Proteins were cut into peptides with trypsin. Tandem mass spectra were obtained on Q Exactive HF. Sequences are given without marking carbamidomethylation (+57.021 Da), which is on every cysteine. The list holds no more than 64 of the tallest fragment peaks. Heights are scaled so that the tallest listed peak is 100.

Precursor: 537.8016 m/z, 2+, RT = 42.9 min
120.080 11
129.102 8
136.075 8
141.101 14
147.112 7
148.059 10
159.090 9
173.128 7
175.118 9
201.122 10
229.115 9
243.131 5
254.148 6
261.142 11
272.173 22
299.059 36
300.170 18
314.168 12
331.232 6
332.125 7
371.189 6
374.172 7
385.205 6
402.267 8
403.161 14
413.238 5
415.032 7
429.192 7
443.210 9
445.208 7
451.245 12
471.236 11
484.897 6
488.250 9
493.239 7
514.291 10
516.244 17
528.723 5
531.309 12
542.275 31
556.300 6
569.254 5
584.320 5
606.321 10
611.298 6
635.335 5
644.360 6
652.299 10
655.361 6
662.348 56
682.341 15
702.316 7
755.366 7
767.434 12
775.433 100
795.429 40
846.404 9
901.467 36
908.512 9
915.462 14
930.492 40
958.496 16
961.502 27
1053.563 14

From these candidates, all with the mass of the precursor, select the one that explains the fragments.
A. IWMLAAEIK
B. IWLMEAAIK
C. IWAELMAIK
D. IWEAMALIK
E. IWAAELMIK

IWLMEAAIK, listed as B. Matched b and y ions per candidate: 5 for A, 8 for B, 5 for C, 5 for D and 4 for E.

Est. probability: 99%
Peak labels: y1-H2O+ (129.102) | y1+ (147.112) | Imm-W (159.090) | a2+ (272.173) | b2+ (300.170) | y3+ (331.232) | int MEA (332.125) | int LME (374.172) | int EAAI (385.205) | y4+ (402.267) | int MEAA (403.161) | int LMEA (445.208) | y5+ (531.309) | y6+ (662.348) | y7+ (775.433) | y8+ (961.502)